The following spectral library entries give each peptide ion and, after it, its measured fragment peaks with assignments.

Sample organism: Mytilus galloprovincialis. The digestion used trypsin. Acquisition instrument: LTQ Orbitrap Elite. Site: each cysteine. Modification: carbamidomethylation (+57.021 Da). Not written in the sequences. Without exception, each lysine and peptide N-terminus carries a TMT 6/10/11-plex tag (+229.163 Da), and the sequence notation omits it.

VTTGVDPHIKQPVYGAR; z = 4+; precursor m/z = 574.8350
mass_to_charge:110.07 abundance:330 annotation:immonium H
mass_to_charge:111.76 abundance:33
mass_to_charge:140.09 abundance:35
mass_to_charge:166.06 abundance:88
mass_to_charge:175.12 abundance:102 annotation:y1
mass_to_charge:194.91 abundance:35
mass_to_charge:207.12 abundance:95 annotation:internal-PH-CO
mass_to_charge:214.65 abundance:32
mass_to_charge:223.15 abundance:56
mass_to_charge:230.17 abundance:288 annotation:tag ion
mass_to_charge:235.12 abundance:391 annotation:internal-PH
mass_to_charge:244.78 abundance:32
mass_to_charge:251.25 abundance:244
mass_to_charge:252.33 abundance:34
mass_to_charge:255.26 abundance:287
mass_to_charge:257.25 abundance:345
mass_to_charge:257.27 abundance:34
mass_to_charge:257.42 abundance:34
mass_to_charge:264.29 abundance:41
mass_to_charge:301.24 abundance:57 annotation:a1
mass_to_charge:329.24 abundance:136 annotation:b1
mass_to_charge:330.27 abundance:69
mass_to_charge:368.26 abundance:38
mass_to_charge:376.27 abundance:54
mass_to_charge:386.26 abundance:79
mass_to_charge:394.90 abundance:43
mass_to_charge:430.29 abundance:79 annotation:b2
mass_to_charge:466.24 abundance:84 annotation:y4
mass_to_charge:471.35 abundance:48 annotation:internal-IK
mass_to_charge:485.43 abundance:50
mass_to_charge:485.90 abundance:33
mass_to_charge:486.32 abundance:73 annotation:internal-KQ
mass_to_charge:514.32 abundance:54
mass_to_charge:531.33 abundance:75 annotation:b3
mass_to_charge:539.94 abundance:37
mass_to_charge:563.43 abundance:36
mass_to_charge:584.10 abundance:43
mass_to_charge:588.36 abundance:386 annotation:b4
mass_to_charge:599.41 abundance:51 annotation:internal-IKQ
mass_to_charge:649.80 abundance:63
mass_to_charge:659.43 abundance:156 annotation:a5
mass_to_charge:662.36 abundance:482 annotation:y6
mass_to_charge:662.74 abundance:41
mass_to_charge:687.42 abundance:103 annotation:b5
mass_to_charge:733.65 abundance:39
mass_to_charge:743.84 abundance:46
mass_to_charge:763.25 abundance:53
mass_to_charge:764.98 abundance:38
mass_to_charge:769.58 abundance:44
mass_to_charge:790.42 abundance:73 annotation:y7
mass_to_charge:791.20 abundance:45
mass_to_charge:802.45 abundance:999 annotation:b6
mass_to_charge:815.30 abundance:41
mass_to_charge:819.41 abundance:41
mass_to_charge:1011.24 abundance:47
mass_to_charge:1026.75 abundance:50
mass_to_charge:1061.51 abundance:46
mass_to_charge:1272.46 abundance:49
mass_to_charge:1337.74 abundance:122
mass_to_charge:1367.92 abundance:76
mass_to_charge:1573.84 abundance:56
mass_to_charge:1712.14 abundance:66
mass_to_charge:1759.19 abundance:61
mass_to_charge:1887.73 abundance:53
Probability correct: 99%

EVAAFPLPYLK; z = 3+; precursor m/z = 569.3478
mass_to_charge:100.49 abundance:52
mass_to_charge:100.86 abundance:50
mass_to_charge:120.08 abundance:225 annotation:immonium F
mass_to_charge:123.45 abundance:44
mass_to_charge:190.44 abundance:45
mass_to_charge:200.47 abundance:47
mass_to_charge:218.05 abundance:48
mass_to_charge:222.55 abundance:48
mass_to_charge:230.17 abundance:48 annotation:tag ion
mass_to_charge:233.54 abundance:59
mass_to_charge:249.95 abundance:46
mass_to_charge:251.25 abundance:70
mass_to_charge:255.26 abundance:106
mass_to_charge:257.26 abundance:103
mass_to_charge:259.82 abundance:50
mass_to_charge:261.27 abundance:106
mass_to_charge:269.40 abundance:53
mass_to_charge:270.33 abundance:47
mass_to_charge:280.69 abundance:65
mass_to_charge:282.75 abundance:48
mass_to_charge:290.80 abundance:49
mass_to_charge:308.45 abundance:45
mass_to_charge:308.50 abundance:43
mass_to_charge:321.13 abundance:46
mass_to_charge:376.28 abundance:113 annotation:y1
mass_to_charge:380.43 abundance:49
mass_to_charge:403.01 abundance:54
mass_to_charge:443.97 abundance:59
mass_to_charge:446.05 abundance:57
mass_to_charge:489.36 abundance:136 annotation:y2
mass_to_charge:492.50 abundance:63
mass_to_charge:500.95 abundance:58
mass_to_charge:529.32 abundance:131 annotation:b3
mass_to_charge:579.18 abundance:55
mass_to_charge:591.21 abundance:61
mass_to_charge:600.36 abundance:531 annotation:b4
mass_to_charge:634.10 abundance:65
mass_to_charge:637.36 abundance:66
mass_to_charge:640.86 abundance:73
mass_to_charge:652.42 abundance:185 annotation:y3
mass_to_charge:663.63 abundance:56
mass_to_charge:669.75 abundance:59
mass_to_charge:713.94 abundance:65
mass_to_charge:719.43 abundance:192 annotation:a5
mass_to_charge:747.42 abundance:400 annotation:b5
mass_to_charge:749.48 abundance:865 annotation:y4
mass_to_charge:750.55 abundance:58
mass_to_charge:843.88 abundance:89
mass_to_charge:860.03 abundance:67
mass_to_charge:875.45 abundance:78
mass_to_charge:896.84 abundance:74
mass_to_charge:928.04 abundance:74
mass_to_charge:957.56 abundance:999 annotation:b7
mass_to_charge:1012.28 abundance:73
mass_to_charge:1063.79 abundance:72
mass_to_charge:1090.36 abundance:69
mass_to_charge:1091.91 abundance:71
mass_to_charge:1171.20 abundance:102
mass_to_charge:1182.95 abundance:77
mass_to_charge:1214.23 abundance:87
mass_to_charge:1253.26 abundance:86
mass_to_charge:1470.69 abundance:91
mass_to_charge:1621.54 abundance:94
mass_to_charge:1691.59 abundance:97
Probability correct: 99%

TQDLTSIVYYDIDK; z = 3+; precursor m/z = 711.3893
mass_to_charge:120.08 abundance:112
mass_to_charge:136.08 abundance:452 annotation:immonium Y
mass_to_charge:147.73 abundance:100
mass_to_charge:175.08 abundance:101
mass_to_charge:186.36 abundance:121
mass_to_charge:214.65 abundance:106
mass_to_charge:228.50 abundance:105
mass_to_charge:230.17 abundance:323 annotation:tag ion
mass_to_charge:230.31 abundance:102
mass_to_charge:247.58 abundance:100
mass_to_charge:253.24 abundance:322
mass_to_charge:257.25 abundance:507
mass_to_charge:259.27 abundance:503
mass_to_charge:281.05 abundance:111
mass_to_charge:293.12 abundance:115
mass_to_charge:294.15 abundance:101
mass_to_charge:307.10 abundance:108
mass_to_charge:323.01 abundance:129
mass_to_charge:333.23 abundance:110
mass_to_charge:346.30 abundance:113
mass_to_charge:376.28 abundance:247 annotation:y1
mass_to_charge:411.47 abundance:137
mass_to_charge:421.92 abundance:111
mass_to_charge:432.01 abundance:124
mass_to_charge:447.04 abundance:104
mass_to_charge:451.61 abundance:111
mass_to_charge:478.57 abundance:119
mass_to_charge:490.37 abundance:112
mass_to_charge:491.30 abundance:251 annotation:y2
mass_to_charge:497.94 abundance:128
mass_to_charge:505.80 abundance:126
mass_to_charge:570.18 abundance:149
mass_to_charge:574.30 abundance:485 annotation:b3
mass_to_charge:604.38 abundance:272 annotation:y3
mass_to_charge:678.73 abundance:132
mass_to_charge:694.24 abundance:160
mass_to_charge:718.97 abundance:138
mass_to_charge:719.41 abundance:381 annotation:y4
mass_to_charge:788.43 abundance:316 annotation:b5
mass_to_charge:851.60 abundance:142
mass_to_charge:852.50 abundance:145
mass_to_charge:856.45 abundance:186
mass_to_charge:857.45 abundance:515 annotation:b6-H2O
mass_to_charge:875.46 abundance:999 annotation:b6
mass_to_charge:882.47 abundance:237 annotation:y5
mass_to_charge:892.30 abundance:143
mass_to_charge:909.39 abundance:157
mass_to_charge:970.53 abundance:150 annotation:b7-H2O
mass_to_charge:975.69 abundance:193
mass_to_charge:988.55 abundance:323 annotation:b7
mass_to_charge:1010.79 abundance:161
mass_to_charge:1024.42 abundance:170
mass_to_charge:1047.66 abundance:158
mass_to_charge:1085.99 abundance:199
mass_to_charge:1087.60 abundance:180
mass_to_charge:1117.92 abundance:232
mass_to_charge:1122.72 abundance:149
mass_to_charge:1182.50 abundance:195
mass_to_charge:1285.71 abundance:156
mass_to_charge:1402.01 abundance:173
mass_to_charge:1618.39 abundance:222
mass_to_charge:1771.86 abundance:216
mass_to_charge:1914.10 abundance:286
mass_to_charge:1971.49 abundance:187
Probability correct: 99%